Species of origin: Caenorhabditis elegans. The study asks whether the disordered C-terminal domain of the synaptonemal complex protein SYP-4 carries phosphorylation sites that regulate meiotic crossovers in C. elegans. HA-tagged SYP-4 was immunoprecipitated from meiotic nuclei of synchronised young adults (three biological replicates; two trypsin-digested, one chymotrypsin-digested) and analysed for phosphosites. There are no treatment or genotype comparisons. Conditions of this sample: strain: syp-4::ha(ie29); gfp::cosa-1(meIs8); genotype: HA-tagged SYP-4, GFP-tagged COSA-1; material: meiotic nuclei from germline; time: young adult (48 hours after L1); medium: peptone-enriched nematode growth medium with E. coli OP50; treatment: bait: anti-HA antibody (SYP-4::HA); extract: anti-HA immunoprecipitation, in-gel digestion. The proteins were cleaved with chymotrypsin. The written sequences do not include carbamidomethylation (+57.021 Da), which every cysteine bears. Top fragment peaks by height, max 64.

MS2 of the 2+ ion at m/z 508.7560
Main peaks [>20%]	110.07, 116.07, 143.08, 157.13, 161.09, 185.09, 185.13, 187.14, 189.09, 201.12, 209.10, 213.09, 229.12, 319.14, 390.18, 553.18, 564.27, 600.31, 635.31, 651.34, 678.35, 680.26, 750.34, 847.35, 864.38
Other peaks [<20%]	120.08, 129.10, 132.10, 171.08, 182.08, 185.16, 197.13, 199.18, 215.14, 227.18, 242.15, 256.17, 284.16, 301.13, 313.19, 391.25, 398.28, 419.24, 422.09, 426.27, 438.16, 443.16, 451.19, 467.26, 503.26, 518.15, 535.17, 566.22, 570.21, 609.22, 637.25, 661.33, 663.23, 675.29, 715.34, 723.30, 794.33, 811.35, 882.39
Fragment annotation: 182.08 [y1 +Y], 319.14 [y2 +H], 390.18 [y3 +A], 503.26 [y4 +L], 600.31 [y5 +P], 715.34 [y6 +D], 189.09 [b2 +ST], 301.13 [y2-H2O], 171.08 [b2-H2O], 284.16 [b3-H2O], 161.09 [a2], 419.24 [int(PLAH)], 110.07 [imm H]
Rank 1: STLDPLAHY
Match confidence: secure, 99%
Could also be: none close
Formula: C46H69N11O15 | Mass error: -0.0 ppm | Bonds covered: 7 of 8 | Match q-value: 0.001 | Organism: Caenorhabditis elegans